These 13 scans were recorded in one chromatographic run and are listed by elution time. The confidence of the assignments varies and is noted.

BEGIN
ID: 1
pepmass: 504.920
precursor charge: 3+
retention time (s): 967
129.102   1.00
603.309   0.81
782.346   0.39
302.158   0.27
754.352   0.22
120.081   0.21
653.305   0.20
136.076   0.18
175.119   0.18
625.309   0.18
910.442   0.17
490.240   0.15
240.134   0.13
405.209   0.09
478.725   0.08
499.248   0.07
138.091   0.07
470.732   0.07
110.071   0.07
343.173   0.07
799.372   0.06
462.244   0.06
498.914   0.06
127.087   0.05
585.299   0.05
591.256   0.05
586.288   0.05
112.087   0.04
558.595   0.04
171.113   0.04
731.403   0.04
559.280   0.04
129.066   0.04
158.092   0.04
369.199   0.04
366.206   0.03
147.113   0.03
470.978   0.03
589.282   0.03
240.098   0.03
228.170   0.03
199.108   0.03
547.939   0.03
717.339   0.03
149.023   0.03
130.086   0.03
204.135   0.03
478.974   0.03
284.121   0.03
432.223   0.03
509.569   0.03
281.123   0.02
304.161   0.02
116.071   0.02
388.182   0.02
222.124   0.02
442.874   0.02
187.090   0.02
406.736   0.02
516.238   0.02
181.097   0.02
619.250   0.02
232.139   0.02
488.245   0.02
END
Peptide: [Carbamidomethyl]-REFYEKPTTER, 55% / RE[Carbamidomethyl]FYEKPTTER, 15% / other, 30%
These differ only in where the modification sits.
Fragment assignments, assuming the first: 112.087 (immonium R-NH3), 120.081 (immonium F), 136.076 (immonium Y), 158.092 (y1-NH3), 171.113 (int. PT-CO), 175.119 (y1), 181.097 (int. PT-H2O), 199.108 (int. PT), 302.158 (y5²⁺), 304.161 (y2), 343.173 (b2), 366.206 (y6²⁺), 388.182 (y3-NH3), 405.209 (y3), 462.244 (a3), 488.245 (y4-H2O), 490.240 (b3), 498.914 (prec-H2O³⁺), 499.248 (prec-NH3³⁺), 585.299 (y5-H2O), 586.288 (y5-NH3), 603.309 (y5), 625.309 (a4), 653.305 (b4), 731.403 (y6), 754.352 (a5), 782.346 (b5), 910.442 (b6)

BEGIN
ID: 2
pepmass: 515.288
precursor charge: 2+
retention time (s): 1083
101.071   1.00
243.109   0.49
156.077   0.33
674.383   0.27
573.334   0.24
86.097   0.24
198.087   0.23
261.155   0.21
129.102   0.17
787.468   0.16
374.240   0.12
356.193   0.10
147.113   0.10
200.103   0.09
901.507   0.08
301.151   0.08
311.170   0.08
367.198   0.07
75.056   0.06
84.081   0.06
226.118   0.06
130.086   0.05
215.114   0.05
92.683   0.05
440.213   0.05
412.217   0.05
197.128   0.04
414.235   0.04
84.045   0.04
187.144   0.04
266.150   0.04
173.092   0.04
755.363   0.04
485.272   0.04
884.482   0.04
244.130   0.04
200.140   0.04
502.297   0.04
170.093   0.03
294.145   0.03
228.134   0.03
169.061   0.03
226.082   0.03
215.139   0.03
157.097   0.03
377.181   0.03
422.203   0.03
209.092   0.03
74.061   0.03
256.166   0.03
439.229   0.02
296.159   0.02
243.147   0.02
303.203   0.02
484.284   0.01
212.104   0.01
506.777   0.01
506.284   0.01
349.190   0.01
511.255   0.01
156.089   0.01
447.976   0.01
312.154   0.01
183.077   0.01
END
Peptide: [Carbamidomethyl]-ANLTAQINK, 85% / other, 15%
Fragment assignments: 74.061 (immonium T), 84.045 (immonium Q-NH3), 84.081 (immonium K-NH3), 86.097 (immonium L/I), 101.071 (a1), 129.102 (y1-H2O), 130.086 (y1-NH3), 147.113 (y1), 173.092 (int. TA), 187.144 (int. LT-CO), 197.128 (int. LT-H2O), 200.103 (int. AQ), 200.140 (int. NL-CO), 215.114 (a2), 215.139 (int. LT), 226.082 (b2-NH3), 228.134 (int. NL), 243.109 (b2), 243.147 (y2-H2O), 244.130 (y2-NH3), 261.155 (y2), 301.151 (int. TAQ), 356.193 (b3), 374.240 (y3), 414.235 (int. LTAQ), 439.229 (b4-H2O), 440.213 (b4-NH3), 484.284 (y4-H2O), 485.272 (y4-NH3), 502.297 (y4), 506.284 (prec-H2O²⁺), 506.777 (prec-NH3²⁺), 511.255 (b5-NH3), 573.334 (y5), 674.383 (y6), 787.468 (y7), 884.482 (y8-NH3), 901.507 (y8)

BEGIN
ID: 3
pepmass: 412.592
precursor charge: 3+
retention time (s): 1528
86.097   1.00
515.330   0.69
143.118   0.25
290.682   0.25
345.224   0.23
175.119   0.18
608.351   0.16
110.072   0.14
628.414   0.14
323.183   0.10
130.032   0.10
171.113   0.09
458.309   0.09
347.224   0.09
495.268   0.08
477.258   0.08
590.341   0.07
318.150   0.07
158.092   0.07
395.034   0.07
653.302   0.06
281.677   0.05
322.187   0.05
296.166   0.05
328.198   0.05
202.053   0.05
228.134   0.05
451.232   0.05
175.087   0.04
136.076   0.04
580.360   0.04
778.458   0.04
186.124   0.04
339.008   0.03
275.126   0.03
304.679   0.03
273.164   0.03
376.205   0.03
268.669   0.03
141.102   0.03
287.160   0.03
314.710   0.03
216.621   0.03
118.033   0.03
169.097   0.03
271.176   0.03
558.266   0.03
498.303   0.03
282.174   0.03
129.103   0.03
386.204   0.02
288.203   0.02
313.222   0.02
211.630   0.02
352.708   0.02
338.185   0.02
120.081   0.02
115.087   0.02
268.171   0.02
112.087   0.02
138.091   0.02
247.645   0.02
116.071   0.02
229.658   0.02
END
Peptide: [Carbamidomethyl]-HKATLLGLGLR, 50% / H[Carbamidomethyl]KATLLGLGLR, 10% / HK[Carbamidomethyl]ATLLGLGLR, 10% / other, 30%
These differ only in where the modification sits.
Fragment assignments, assuming the first: 86.097 (immonium L/I), 110.072 (immonium H), 112.087 (immonium R-NH3), 143.118 (int. LG-CO), 158.092 (y1-NH3), 171.113 (int. LG), 175.119 (y1), 228.134 (int. GLG), 229.658 (y4²⁺), 271.176 (y2-NH3), 288.203 (y2), 296.166 (b5-NH3²⁺), 304.679 (b5²⁺), 314.710 (y6²⁺), 323.183 (b2), 328.198 (y3-NH3), 345.224 (y3), 352.708 (b6-NH3²⁺), 376.205 (b3-H2O), 458.309 (y4), 477.258 (b4-H2O), 495.268 (b4), 498.303 (y5-NH3), 515.330 (y5), 580.360 (a5), 590.341 (b5-H2O), 608.351 (b5), 628.414 (y6), 778.458 (b7)

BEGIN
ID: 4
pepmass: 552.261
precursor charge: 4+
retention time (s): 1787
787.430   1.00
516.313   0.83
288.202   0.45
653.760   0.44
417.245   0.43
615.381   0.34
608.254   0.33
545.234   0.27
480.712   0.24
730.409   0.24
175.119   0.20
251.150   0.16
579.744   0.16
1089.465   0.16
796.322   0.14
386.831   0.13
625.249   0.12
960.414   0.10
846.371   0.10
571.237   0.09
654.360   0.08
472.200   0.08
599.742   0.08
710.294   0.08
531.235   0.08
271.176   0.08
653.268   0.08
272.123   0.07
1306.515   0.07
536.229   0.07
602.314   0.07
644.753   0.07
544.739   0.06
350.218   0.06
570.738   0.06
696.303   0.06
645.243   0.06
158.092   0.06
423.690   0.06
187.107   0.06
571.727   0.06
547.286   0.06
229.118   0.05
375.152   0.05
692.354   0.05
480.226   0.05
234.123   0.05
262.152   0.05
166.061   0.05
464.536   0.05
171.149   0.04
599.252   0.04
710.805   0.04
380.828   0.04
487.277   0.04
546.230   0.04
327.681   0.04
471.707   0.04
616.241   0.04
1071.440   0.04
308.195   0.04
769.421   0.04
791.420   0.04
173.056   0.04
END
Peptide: LHVHDEN[Deamidated]NEC[Carbamidomethyl]GIGDVVEIR, 95%
Fragment assignments: 158.092 (y1-NH3), 173.056 (int. GD), 175.119 (y1), 229.118 (int. VE), 251.150 (b2), 271.176 (y2-NH3), 272.123 (int. GDV), 288.202 (y2), 308.195 (y5²⁺), 350.218 (b3), 417.245 (y3), 423.690 (b7²⁺), 471.707 (b8-H2O²⁺), 472.200 (b8-NH3²⁺), 480.712 (b8²⁺), 487.277 (b4), 516.313 (y4), 536.229 (b9-H2O²⁺), 545.234 (b9²⁺), 615.381 (y5), 616.241 (b10-H2O²⁺), 625.249 (b10²⁺), 644.753 (b11-H2O²⁺), 645.243 (b11-NH3²⁺), 653.760 (b11²⁺), 710.294 (b12²⁺), 730.409 (y6), 769.421 (y7-H2O), 787.430 (y7), 796.322 (b14²⁺), 846.371 (b7), 960.414 (b8), 1071.440 (b9-H2O), 1089.465 (b9), 1306.515 (b11)

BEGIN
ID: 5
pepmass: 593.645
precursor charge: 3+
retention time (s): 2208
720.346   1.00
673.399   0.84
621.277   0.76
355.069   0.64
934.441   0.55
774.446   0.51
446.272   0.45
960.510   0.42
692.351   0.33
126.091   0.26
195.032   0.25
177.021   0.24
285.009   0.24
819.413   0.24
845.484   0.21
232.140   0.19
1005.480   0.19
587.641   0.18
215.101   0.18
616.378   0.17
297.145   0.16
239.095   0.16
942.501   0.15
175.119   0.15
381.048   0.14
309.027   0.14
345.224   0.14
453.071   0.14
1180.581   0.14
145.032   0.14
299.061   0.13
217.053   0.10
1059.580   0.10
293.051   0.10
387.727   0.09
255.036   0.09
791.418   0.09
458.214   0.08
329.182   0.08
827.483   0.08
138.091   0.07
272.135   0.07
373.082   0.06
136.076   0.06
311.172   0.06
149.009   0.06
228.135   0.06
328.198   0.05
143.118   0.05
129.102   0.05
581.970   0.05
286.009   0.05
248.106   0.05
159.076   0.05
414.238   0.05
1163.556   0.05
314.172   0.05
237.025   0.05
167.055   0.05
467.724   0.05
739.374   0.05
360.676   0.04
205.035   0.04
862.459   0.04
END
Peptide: RDWYVVDATGK[Acetyl]TLGR, 90%
Fragment assignments: 126.091 (immonium K(ac)-NH3), 136.076 (immonium Y), 143.118 (immonium K(ac)), 159.076 (int. TG), 175.119 (y1), 215.101 (int. VD), 228.135 (int. GK[Acetyl]), 232.140 (y2), 272.135 (b2), 311.172 (int. TGK[Acetyl]-H2O), 314.172 (int. VVD), 328.198 (y3-NH3), 329.182 (int. TGK[Acetyl]), 345.224 (y3), 360.676 (b5²⁺), 387.727 (y7²⁺), 414.238 (y8-H2O²⁺), 446.272 (y4), 458.214 (b3), 467.724 (b7²⁺), 587.641 (prec-H2O³⁺), 616.378 (y5), 621.277 (b4), 673.399 (y6), 692.351 (a5), 720.346 (b5), 774.446 (y7), 791.418 (a6), 819.413 (b6), 845.484 (y8), 934.441 (b7), 942.501 (y9-H2O), 960.510 (y9), 1005.480 (b8), 1059.580 (y10), 1163.556 (b10)

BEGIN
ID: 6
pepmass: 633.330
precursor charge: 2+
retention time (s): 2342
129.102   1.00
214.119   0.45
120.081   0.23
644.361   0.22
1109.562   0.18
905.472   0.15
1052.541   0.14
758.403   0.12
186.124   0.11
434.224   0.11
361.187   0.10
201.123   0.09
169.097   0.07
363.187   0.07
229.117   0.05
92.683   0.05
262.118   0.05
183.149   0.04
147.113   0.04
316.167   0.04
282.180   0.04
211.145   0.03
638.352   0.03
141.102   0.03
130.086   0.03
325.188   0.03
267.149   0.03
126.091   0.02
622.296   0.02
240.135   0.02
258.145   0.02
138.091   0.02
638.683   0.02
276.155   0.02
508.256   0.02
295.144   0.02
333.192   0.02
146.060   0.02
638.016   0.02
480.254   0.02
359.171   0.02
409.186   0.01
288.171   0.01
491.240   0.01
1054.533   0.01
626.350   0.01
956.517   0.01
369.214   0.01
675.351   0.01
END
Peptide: [Carbamidomethyl]-VGFFNPIASEK, 85% / other, 15%
Fragment assignments: 120.081 (immonium F), 129.102 (a1), 130.086 (y1-NH3), 147.113 (y1), 183.149 (int. PI-CO), 186.124 (a2), 211.145 (int. PI), 214.119 (b2), 258.145 (y2-H2O), 262.118 (int. FN), 267.149 (int. FF-CO), 276.155 (y2), 282.180 (int. PIA), 295.144 (int. FF), 325.188 (int. NPI), 333.192 (a3), 359.171 (int. FNP), 361.187 (b3), 363.187 (y3), 369.214 (int. PIAS), 409.186 (int. FFN), 434.224 (y4), 508.256 (b4), 622.296 (b5), 626.350 (y6-H2O), 644.361 (y6), 758.403 (y7), 905.472 (y8), 1052.541 (y9), 1109.562 (y10)

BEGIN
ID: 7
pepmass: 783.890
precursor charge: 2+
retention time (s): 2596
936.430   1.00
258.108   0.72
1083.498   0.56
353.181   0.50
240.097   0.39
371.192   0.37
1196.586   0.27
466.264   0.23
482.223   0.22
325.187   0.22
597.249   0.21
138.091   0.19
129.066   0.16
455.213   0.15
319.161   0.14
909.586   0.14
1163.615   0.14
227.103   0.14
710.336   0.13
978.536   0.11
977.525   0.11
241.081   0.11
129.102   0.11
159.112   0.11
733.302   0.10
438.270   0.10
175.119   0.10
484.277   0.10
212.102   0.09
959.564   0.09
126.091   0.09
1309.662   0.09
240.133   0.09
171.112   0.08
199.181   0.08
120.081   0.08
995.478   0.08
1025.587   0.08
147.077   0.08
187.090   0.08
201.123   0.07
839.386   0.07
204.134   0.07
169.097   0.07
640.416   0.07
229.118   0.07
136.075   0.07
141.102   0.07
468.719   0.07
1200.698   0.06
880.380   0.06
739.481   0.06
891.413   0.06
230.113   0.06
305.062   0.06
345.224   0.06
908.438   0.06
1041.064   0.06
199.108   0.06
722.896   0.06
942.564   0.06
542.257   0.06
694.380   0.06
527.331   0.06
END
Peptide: EQIIFPEIDYD[Carbamidomethyl]K, 55% / EQIIFPEIDYDK[Carbamidomethyl], 20% / other, 25%
These differ only in where the modification sits.
Fragment assignments, assuming the first: 120.081 (immonium F), 129.102 (y1-H2O), 136.075 (immonium Y), 199.108 (int. PE-CO), 201.123 (int. ID-CO), 227.103 (int. PE), 229.118 (int. ID), 230.113 (a2), 240.097 (b2-H2O), 241.081 (b2-NH3), 258.108 (b2), 319.161 (y2), 353.181 (b3-H2O), 371.192 (b3), 455.213 (int. PEID), 466.264 (b4-H2O), 468.719 (y7²⁺), 482.223 (y3), 484.277 (b4), 542.257 (y8²⁺), 597.249 (y4), 710.336 (y5), 839.386 (y6), 936.430 (y7), 1083.498 (y8), 1196.586 (y9), 1309.662 (y10)

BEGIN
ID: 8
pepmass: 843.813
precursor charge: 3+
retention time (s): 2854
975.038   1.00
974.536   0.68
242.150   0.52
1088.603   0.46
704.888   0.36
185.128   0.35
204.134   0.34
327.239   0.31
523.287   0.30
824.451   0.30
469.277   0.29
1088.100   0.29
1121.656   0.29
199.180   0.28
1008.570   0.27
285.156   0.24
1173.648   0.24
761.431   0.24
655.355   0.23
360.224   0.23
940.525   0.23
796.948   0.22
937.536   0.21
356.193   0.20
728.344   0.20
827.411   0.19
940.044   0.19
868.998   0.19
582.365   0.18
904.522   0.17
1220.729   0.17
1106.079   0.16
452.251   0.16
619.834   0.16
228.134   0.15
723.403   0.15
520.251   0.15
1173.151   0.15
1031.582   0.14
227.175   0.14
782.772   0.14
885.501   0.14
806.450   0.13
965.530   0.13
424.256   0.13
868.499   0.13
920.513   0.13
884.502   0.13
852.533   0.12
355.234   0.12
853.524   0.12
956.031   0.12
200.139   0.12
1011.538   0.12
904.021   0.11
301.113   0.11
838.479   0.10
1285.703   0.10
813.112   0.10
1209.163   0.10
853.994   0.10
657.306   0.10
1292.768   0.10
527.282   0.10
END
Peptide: IAGINIPDHK[Acetyl]HAVIALTSIYGVGK, 85% / other, 15%
Fragment assignments: 185.128 (b2), 200.139 (int. IN-CO), 204.134 (y2), 228.134 (int. IN), 242.150 (b3), 285.156 (int. GIN), 327.239 (a4), 355.234 (b4), 356.193 (int. AGIN), 360.224 (y4), 452.251 (b5-NH3), 469.277 (b5), 520.251 (int. PDHK[Acetyl]), 523.287 (y5), 582.365 (b6), 619.834 (b11²⁺), 655.355 (b12²⁺), 657.306 (int. PDHK[Acetyl]H), 704.888 (b13²⁺), 723.403 (y7), 728.344 (int. PDHK[Acetyl]HA), 761.431 (b14²⁺), 796.948 (b15²⁺), 824.451 (y8), 868.499 (y16²⁺), 868.998 (y16²⁺ isotope), 904.021 (b17²⁺), 904.522 (b17²⁺ isotope), 920.513 (y9-NH3), 937.536 (y9), 965.530 (y18-H2O²⁺), 974.536 (y18²⁺), 975.038 (y18²⁺ isotope), 1008.570 (y10), 1088.100 (y20²⁺), 1088.603 (y20²⁺ isotope), 1121.656 (y11), 1173.151 (y22²⁺), 1173.648 (y22²⁺ isotope), 1220.729 (y12)

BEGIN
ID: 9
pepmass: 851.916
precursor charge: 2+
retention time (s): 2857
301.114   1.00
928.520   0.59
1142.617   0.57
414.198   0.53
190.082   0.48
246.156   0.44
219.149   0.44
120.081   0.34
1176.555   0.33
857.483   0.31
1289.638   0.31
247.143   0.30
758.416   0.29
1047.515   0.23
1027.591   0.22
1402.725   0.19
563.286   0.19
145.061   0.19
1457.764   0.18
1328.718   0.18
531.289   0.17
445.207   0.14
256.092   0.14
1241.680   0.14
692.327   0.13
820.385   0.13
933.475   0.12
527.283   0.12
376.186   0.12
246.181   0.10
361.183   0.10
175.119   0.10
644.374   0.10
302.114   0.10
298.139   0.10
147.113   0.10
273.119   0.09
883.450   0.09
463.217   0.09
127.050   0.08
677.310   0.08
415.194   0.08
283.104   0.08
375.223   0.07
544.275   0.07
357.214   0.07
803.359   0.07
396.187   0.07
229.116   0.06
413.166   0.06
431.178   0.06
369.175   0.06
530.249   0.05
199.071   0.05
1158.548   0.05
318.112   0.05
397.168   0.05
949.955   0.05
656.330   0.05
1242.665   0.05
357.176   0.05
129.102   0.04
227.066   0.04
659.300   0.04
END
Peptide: [Carbamidomethyl]-DQLLENLQEGMEVK, 35% / D[Carbamidomethyl]QLLENLQEGMEVK, 35% / other, 30%
These differ only in where the modification sits.
Fragment assignments, assuming the first: 129.102 (y1-H2O), 145.061 (a1), 147.113 (y1), 246.181 (y2), 273.119 (a2), 283.104 (b2-H2O), 301.114 (b2), 318.112 (int. EGM), 357.176 (int. LEN), 357.214 (y3-H2O), 375.223 (y3), 396.187 (b3-H2O), 397.168 (b3-NH3), 414.198 (b3), 527.283 (b4), 563.286 (y5), 656.330 (b5), 692.327 (y6), 803.359 (y7-NH3), 820.385 (y7), 883.450 (b7), 933.475 (y8), 1047.515 (y9), 1158.548 (y10-H2O), 1176.555 (y10), 1289.638 (y11), 1402.725 (y12)

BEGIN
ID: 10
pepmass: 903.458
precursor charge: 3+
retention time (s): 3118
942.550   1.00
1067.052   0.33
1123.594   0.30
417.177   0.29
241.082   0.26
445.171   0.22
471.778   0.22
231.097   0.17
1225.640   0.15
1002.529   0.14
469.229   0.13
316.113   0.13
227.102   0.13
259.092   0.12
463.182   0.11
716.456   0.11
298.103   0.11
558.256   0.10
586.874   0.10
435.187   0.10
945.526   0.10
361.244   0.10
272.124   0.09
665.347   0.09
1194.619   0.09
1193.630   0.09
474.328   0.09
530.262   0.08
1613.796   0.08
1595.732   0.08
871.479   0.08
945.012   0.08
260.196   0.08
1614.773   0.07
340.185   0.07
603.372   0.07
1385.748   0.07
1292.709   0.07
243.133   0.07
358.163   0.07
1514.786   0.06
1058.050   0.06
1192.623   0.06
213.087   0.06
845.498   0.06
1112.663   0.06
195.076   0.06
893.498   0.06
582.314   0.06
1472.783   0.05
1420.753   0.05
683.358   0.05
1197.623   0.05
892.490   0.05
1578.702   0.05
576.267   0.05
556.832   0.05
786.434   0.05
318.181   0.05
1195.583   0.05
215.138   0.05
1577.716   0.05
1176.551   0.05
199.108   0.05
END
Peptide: no confident match

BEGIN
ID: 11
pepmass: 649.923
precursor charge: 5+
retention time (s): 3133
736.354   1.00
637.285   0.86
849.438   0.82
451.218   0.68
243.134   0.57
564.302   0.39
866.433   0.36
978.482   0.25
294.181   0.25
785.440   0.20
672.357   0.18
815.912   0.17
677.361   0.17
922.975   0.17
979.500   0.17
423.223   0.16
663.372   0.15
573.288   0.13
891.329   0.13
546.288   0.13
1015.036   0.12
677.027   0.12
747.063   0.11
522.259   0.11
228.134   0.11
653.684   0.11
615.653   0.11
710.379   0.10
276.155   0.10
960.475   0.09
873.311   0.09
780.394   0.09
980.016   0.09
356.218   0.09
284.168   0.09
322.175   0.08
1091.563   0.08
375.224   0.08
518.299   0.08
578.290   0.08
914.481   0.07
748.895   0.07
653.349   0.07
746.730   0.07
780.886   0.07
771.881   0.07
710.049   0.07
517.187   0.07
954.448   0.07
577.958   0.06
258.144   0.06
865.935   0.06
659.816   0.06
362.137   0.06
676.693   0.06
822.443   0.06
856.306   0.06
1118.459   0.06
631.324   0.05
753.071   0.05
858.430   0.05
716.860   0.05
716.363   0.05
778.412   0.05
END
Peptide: DANDTGSTEVQVALLTAQINHLQ[Deamidated]GHFAEHK, 70% / DANDTGSTEVQVALLTAQIN[Deamidated]HLQGHFAEHK, 15% / other, 15%
These differ only in where the modification sits.
Fragment assignments, assuming the first: 284.168 (y2), 517.187 (b5), 577.958 (y15³⁺), 578.290 (y15³⁺ isotope), 615.653 (y16³⁺), 631.324 (y5), 653.349 (y17³⁺), 653.684 (y17³⁺ isotope), 659.816 (y11²⁺), 677.027 (y18³⁺), 677.361 (y18³⁺ isotope), 710.049 (y19³⁺), 710.379 (y19³⁺ isotope), 716.363 (y12²⁺), 716.860 (y12²⁺ isotope), 771.881 (y13-NH3²⁺), 780.394 (y13²⁺), 815.912 (y14²⁺), 866.433 (y15²⁺), 873.311 (b9-H2O), 891.329 (b9), 922.975 (y16²⁺), 954.448 (y8), 979.500 (y17²⁺), 1015.036 (y18²⁺), 1118.459 (b11)

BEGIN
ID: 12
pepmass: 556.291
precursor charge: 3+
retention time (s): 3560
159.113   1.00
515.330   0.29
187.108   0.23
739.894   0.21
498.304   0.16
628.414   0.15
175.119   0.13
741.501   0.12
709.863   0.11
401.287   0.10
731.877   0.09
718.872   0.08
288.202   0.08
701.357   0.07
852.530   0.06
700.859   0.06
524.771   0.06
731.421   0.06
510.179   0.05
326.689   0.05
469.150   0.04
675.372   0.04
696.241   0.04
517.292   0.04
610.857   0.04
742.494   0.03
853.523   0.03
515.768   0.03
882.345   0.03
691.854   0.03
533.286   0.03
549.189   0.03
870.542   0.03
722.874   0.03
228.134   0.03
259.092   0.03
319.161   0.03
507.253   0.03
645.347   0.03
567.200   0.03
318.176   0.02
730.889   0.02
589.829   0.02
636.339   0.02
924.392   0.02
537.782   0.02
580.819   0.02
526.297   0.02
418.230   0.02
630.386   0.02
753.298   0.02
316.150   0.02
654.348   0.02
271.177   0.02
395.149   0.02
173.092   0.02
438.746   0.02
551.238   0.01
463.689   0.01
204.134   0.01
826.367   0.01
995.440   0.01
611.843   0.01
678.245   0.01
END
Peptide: SVEELNTELLNLLR + an aluminium ion in place of three protons (+23.958 Da) (site open), 90%
Fragment assignments: 159.113 (a2), 175.119 (y1), 187.108 (b2), 228.134 (int. LN), 259.092 (int. EE), 271.177 (y2-NH3), 288.202 (y2), 316.150 (b3), 401.287 (y3), 438.746 (y7-H2O²⁺), 498.304 (y4-NH3), 515.330 (y4), 611.843 (y10²⁺), 628.414 (y5), 731.877 (y12-H2O²⁺), 741.501 (y6)

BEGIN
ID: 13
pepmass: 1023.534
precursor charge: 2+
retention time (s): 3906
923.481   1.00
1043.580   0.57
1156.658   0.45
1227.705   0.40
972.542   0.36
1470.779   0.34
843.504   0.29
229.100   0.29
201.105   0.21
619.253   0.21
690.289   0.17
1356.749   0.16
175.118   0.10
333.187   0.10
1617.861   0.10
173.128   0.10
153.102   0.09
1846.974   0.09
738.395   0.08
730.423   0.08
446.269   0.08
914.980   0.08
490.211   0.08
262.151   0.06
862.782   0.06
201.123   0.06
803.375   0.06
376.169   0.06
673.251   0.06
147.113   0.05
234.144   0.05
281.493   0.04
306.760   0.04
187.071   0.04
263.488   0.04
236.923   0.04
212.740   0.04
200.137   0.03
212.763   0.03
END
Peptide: TVPMFNEALAELNK[Acetyl]IASR, 90%
Fragment assignments: 173.128 (a2), 175.118 (y1), 201.105 (int. PM-CO), 201.123 (b2), 229.100 (int. PM), 262.151 (y2), 333.187 (y3), 376.169 (int. PMF), 446.269 (y4), 490.211 (int. PMFN), 619.253 (int. PMFNE), 690.289 (int. PMFNEA), 730.423 (y6), 843.504 (y7), 914.980 (y16-NH3²⁺), 923.481 (y16²⁺), 972.542 (y8), 1043.580 (y9), 1156.658 (y10), 1227.705 (y11), 1356.749 (y12), 1470.779 (y13), 1617.861 (y14)

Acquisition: Recorded for this sample: method: data-dependent acquisition. The peptides come from proteins digested with trypsin. Ion dissociation was performed by HCD.